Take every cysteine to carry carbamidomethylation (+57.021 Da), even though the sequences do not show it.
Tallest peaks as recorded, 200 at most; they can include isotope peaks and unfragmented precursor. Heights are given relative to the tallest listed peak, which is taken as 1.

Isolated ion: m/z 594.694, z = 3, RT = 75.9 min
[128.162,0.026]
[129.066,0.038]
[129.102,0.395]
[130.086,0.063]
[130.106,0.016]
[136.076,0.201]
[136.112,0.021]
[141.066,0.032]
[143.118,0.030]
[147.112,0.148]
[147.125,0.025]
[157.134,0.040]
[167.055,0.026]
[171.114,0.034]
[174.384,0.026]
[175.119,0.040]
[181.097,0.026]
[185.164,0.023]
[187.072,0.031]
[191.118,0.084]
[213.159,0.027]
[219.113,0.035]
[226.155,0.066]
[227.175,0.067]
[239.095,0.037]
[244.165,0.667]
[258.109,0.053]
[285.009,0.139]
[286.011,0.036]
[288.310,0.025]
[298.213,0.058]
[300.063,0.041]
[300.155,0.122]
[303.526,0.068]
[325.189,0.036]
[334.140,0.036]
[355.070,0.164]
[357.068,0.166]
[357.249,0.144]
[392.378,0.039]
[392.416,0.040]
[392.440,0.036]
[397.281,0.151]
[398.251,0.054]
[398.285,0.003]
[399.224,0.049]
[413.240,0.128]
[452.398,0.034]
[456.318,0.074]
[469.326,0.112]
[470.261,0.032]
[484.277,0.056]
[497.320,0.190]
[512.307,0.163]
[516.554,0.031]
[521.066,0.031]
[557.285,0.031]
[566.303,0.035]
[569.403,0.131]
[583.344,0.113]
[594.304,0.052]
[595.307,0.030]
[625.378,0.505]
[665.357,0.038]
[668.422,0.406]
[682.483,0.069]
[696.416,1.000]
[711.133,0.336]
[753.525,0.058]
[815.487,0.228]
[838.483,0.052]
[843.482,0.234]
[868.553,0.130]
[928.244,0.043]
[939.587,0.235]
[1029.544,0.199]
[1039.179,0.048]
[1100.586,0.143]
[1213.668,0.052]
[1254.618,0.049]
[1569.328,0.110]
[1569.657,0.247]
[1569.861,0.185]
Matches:
* ARLGVQAFADALLVIPK (secure)
Bonds covered: 13 of 16 | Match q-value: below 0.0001 | From protein: Putative chaperonin containing t-complex protein 1, zeta subunit, tcpz (G4V5L4) | Residues: 440-456 | Precursor neutral mass: 1781.060 Da
Matched peaks: y1-H2O = 129.102 | y1-NH3 = 130.086 | y1-H2O iso1 = 130.106 | int. LG-CO = 143.118 | y1 = 147.112 | int. LG = 171.114 | int. LV-CO = 185.164 | int. AD = 187.072 | b4-NH3(2+) = 191.118 | int. LV = 213.159 | int. AF = 219.113 | y2-H2O = 226.155 | int. LL = 227.175 | y2 = 244.165 | int. ADA = 258.109 | int. ALL = 298.213 | int. DAL = 300.155 | int. FAD = 334.140 | y3 = 357.249 | int. ALLV = 397.281 | b4 = 398.251 | int. ALLV iso1 = 398.285 | b8-H2O(2+) = 413.240 | y4 = 456.318 | a5 = 469.326 | b5 = 497.320 | y5 = 569.403 | b6 = 625.378 | a7 = 668.422 | y6 = 682.483 | b7 = 696.416 | y7 = 753.525 | a8 = 815.487 | b8 = 843.482 | y8 = 868.553 | y9 = 939.587 | b10 = 1029.544 | b11 = 1100.586 | b12 = 1213.668

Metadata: The sample was prepared from Schistosoma mansoni. The sample: material: esophageal fragment; time: adult, 45 days after mouse infection. The peptides come from proteins digested with trypsin.